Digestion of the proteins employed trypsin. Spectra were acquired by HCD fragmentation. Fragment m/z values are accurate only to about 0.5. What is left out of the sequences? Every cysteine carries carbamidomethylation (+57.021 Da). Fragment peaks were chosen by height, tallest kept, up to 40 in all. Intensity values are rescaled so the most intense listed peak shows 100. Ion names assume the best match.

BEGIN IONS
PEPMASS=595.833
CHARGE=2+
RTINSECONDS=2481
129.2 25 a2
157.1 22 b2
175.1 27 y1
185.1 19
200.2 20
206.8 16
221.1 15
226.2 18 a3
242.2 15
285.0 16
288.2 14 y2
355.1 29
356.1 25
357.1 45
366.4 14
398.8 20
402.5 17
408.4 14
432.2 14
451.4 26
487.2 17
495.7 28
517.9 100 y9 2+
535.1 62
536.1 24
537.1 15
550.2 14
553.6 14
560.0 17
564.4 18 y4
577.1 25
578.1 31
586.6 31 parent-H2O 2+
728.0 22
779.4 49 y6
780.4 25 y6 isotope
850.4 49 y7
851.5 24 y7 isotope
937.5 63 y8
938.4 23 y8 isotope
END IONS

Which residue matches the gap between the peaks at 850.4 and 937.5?
Observed difference: 87.1. Matching residue: serine (S). Residue mass: 87.0.

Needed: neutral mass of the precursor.
Multiplying (m/z − 1.00728) by 2 gives a neutral mass of 1189.651 Da.

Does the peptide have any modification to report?
No reportable modification.

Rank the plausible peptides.
VGPSASQYLLR, probability 99%

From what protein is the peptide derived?
Fibronectin (FN1, A0A8D1VDG8), residues 1045 to 1055; it is shared, with other genes numbering 9.

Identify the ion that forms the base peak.
m/z 517.9 corresponds to y9 2+, i.e. the last 9 residues (PSASQYLLR), charge 2+.

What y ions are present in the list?
y1, y2, y4, y6, y7, y8 and y9.

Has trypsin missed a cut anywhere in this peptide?
Zero.